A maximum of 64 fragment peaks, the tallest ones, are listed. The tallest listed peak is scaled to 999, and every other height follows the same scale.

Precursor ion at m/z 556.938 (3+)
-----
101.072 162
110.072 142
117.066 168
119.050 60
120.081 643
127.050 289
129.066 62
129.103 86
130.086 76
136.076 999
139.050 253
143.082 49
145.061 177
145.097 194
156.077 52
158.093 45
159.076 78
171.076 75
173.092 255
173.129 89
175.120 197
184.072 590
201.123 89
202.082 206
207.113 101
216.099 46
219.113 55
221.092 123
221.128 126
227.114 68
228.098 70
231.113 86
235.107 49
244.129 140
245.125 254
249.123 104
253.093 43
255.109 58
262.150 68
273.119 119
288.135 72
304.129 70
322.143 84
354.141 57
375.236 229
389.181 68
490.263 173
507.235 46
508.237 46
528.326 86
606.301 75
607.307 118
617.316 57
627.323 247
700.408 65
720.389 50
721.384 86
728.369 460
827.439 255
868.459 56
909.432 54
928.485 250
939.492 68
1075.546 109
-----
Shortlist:
1) GSGAYGTFTVTHDISR (99%)
PTMs: none | Calculated monoisotopic mass: 1667.7903 Da | Share of listed intensity explained: 75% | Backbone bonds with an ion: 13 of 15 | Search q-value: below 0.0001 | Taxon: Bordetella bronchiseptica | Neutral mass: 1667.792 Da | Residues whose order the peaks leave open: G1-S2, G6-T7
Peaks accounted for:
| m/z | ion |
|---|---|
| 101.072 | int GA-CO |
| 110.072 | immonium H |
| 117.066 | a2+ |
| 120.081 | immonium F |
| 127.050 | b2-H2O+ |
| 129.066 | int GA |
| 136.076 | immonium Y |
| 145.061 | b2+ |
| 158.093 | y1-NH3+ |
| 159.076 | int GT |
| 173.129 | int TV-CO |
| 175.120 | y1+ |
| 184.072 | b3-H2O+ |
| 201.123 | int TV |
| 202.082 | b3+ |
| 207.113 | int AY-CO |
| 216.099 | int SGA |
| 221.092 | int YG |
| 221.128 | int TF-CO |
| 231.113 | int TF-H2O |
| 235.107 | int AY |
| 245.125 | y2-NH3+ |
| 249.123 | int TF |
| 253.093 | int HD |
| 255.109 | b4-H2O+ |
| 262.150 | y2+ |
| 273.119 | b4+ |
| 304.129 | int YGT-H2O |
| 322.143 | int YGT |
| 354.141 | int THD |
| 375.236 | y3+ |
| 490.263 | y4+ |
| 617.316 | y11++ |
| 627.323 | y5+ |
| 728.369 | y6+ |
| 827.439 | y7+ |
| 928.485 | y8+ |
| 1075.546 | y9+ |

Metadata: The sample was taken from Bordetella bronchiseptica. Conditions of this sample: material: cells; medium: Stainer-Scholte medium. The enzyme used for digestion was trypsin. Tandem mass spectra were obtained on Q Exactive.